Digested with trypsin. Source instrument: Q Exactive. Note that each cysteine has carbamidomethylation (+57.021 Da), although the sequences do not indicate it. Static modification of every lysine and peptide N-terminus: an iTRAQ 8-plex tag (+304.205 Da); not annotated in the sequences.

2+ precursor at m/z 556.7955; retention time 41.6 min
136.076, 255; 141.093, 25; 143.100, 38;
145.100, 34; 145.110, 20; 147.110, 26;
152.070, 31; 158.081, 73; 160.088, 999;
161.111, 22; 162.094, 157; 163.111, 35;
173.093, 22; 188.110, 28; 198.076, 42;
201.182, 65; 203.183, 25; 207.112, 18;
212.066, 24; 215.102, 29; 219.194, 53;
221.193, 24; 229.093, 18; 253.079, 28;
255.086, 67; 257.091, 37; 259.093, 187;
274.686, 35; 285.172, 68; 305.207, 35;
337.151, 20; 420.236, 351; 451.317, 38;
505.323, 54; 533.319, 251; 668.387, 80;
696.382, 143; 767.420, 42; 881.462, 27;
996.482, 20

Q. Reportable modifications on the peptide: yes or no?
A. No modification to report.

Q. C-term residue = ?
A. Valine [V].

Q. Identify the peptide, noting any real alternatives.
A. DLYANNV
Probability correct: 95%

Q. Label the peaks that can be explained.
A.
  420.236 b1
  533.319 b2
  696.382 b3
  767.420 b4
  881.462 b5
  215.102 y2-NH3
  505.323 a2
  668.387 a3
  136.076 imm(Y)

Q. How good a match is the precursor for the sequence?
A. m/z (calc) = 556.7981; error = -4.7 ppm.

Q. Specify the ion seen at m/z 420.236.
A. Assignment for m/z 420.236: b1, i.e. the first residue (D), charge 1+.

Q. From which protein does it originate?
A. Actin, alpha skeletal muscle (ACTA1, P68133), residues 294 to 300 (shared; other genes: 3).